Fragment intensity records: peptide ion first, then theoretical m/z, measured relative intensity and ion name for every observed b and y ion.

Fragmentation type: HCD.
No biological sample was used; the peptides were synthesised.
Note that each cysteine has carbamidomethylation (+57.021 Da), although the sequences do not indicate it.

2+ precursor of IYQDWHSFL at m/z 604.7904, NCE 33
132.102/28 "y1"
277.155/56 "b2"
279.170/14 "y2"
405.213/6 "b3"
466.717/6 "y7^2+"
503.261/100 "y4"
520.240/6 "b4"
539.243/20 "b8^2+"
548.248/4 "y8^2+"
689.341/52 "y5"
804.367/60 "y6"
932.426/75 "y7"
1077.479/20 "b8"
1095.489/86 "y8"

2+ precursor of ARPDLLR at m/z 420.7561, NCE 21
175.119/48 "y1"
228.146/38 "b2"
288.203/3 "y2"
307.187/12 "y5^2+"
385.238/4 "y6^2+"
401.287/76 "y3"
440.225/79 "b4"
553.309/24 "b5"
613.367/100 "y5"
666.393/48 "b6"

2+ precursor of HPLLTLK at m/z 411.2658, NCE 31
147.113/56 "y1"
235.119/38 "b2"
260.197/14 "y2"
342.736/32 "y6^2+"
348.203/5 "b3"
361.245/21 "y3"
461.287/9 "b4"
474.329/17 "y4"
562.335/19 "b5"
587.413/16 "y5"
675.419/9 "b6"
684.465/100 "y6"

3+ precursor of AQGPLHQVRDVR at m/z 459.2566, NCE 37
175.119/17 "y1"
200.103/9 "b2"
257.124/2 "b3"
274.187/100 "y2"
322.696/1 "y5^2+"
354.177/1 "b4"
386.725/3 "y6^2+"
389.214/3 "y3"
455.254/13 "y7^2+"
511.796/6 "y8^2+"
560.323/8 "y9^2+"
588.833/19 "y10^2+"
652.863/1 "y11^2+"
732.379/1 "b7"
772.442/2 "y6"
909.501/1 "y7"
1022.585/1 "y8"

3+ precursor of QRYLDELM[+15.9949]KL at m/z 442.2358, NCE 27
132.102/44 "y1"
224.619/14 "b3^2+"
260.197/74 "y2"
260.662/12 "y4^2+"
285.167/27 "b2"
338.674/20 "b5^2+"
407.232/100 "y3"
448.230/85 "b3"
520.316/75 "y4"
561.314/39 "b4"
597.303/8 "b9^2+"
598.821/11 "y9^2+"
649.359/41 "y5"
676.341/73 "b5"
764.386/42 "y6"
805.384/61 "b6"
918.468/6 "b7"

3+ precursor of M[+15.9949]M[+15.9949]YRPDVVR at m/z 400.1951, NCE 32
175.119/30 "y1"
187.132/1 "y3^2+"
274.187/20 "y2"
293.171/10 "y5^2+"
295.078/3 "b2"
307.625/1 "b4^2+"
371.222/29 "y6^2+"
373.256/40 "y3"
452.754/100 "y7^2+"
488.283/13 "y4"
526.271/15 "y8^2+"
585.336/42 "y5"

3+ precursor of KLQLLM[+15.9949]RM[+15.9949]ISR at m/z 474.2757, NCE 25
175.119/5 "y1"
242.168/1 "b4^2+"
242.186/10 "b2"
262.151/2 "y2"
339.689/2 "y5^2+"
370.245/4 "b3"
375.235/2 "y3"
413.207/5 "y6^2+"
450.278/3 "b7^2+"
469.749/11 "y7^2+"
483.329/3 "b4"
522.270/3 "y4"
523.796/1 "b8^2+"
526.291/21 "y8^2+"
580.338/1 "b9^2+"
590.320/100 "y9^2+"
596.413/1 "b5"
623.854/2 "b10^2+"
646.862/98 "y10^2+"

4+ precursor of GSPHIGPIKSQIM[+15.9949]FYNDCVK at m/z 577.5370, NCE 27
136.075/79 "Y immonium"
145.061/13 "b2"
147.113/30 "y1"
318.145/7 "y5^2+"
406.212/10 "y3"
454.911/16 "b13^3+"
492.257/28 "b5"
521.239/39 "y4"
546.728/7 "y8^2+"
549.278/43 "b6"
551.804/52 "b11^2+"
558.289/31 "b15^3+"
608.346/86 "b12^2+"
635.282/100 "y5"
681.864/64 "b13^2+"
689.345/21 "y17^3+"
721.696/45 "y18^3+"
755.398/67 "b14^2+"
759.415/9 "b8"
798.345/52 "y6"
836.929/12 "b15^2+"
887.510/7 "b9"
945.413/63 "y7"
964.984/11 "y16^2+"

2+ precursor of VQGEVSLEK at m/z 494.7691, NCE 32
147.113/6 "y1"
228.134/21 "b2"
276.155/10 "y2"
285.156/2 "b3"
288.174/1 "y5^2+"
389.239/8 "y3"
414.198/2 "b4"
445.235/3 "y8^2+"
476.271/26 "y4"
575.340/15 "y5"
704.383/5 "y6"
761.404/100 "y7"
889.463/11 "y8"

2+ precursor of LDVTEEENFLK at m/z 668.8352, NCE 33
147.113/47 "y1"
229.118/100 "b2"
260.197/12 "y2"
328.187/19 "b3"
407.265/16 "y3"
505.245/7 "y8^2+"
521.308/16 "y4"
650.351/33 "y5"
779.393/40 "y6"
908.436/56 "y7"
1009.484/91 "y8"
1108.552/29 "y9"
1223.579/26 "y10"